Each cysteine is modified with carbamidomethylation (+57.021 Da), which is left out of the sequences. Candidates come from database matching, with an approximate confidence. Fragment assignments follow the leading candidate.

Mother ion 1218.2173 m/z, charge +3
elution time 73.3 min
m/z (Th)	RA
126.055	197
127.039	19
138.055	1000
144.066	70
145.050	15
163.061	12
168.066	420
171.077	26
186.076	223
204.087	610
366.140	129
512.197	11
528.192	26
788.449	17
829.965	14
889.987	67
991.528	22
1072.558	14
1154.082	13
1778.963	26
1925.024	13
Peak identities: no ion series assigned
Interpretation: no reliable match

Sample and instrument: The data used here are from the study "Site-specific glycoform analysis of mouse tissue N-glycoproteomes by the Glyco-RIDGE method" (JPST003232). The origin of the sample is Mus musculus. Conditions of this sample: material: pancreas. Cleaved with trypsin. The mass spectrometer used for acquisition was LTQ Orbitrap Velos.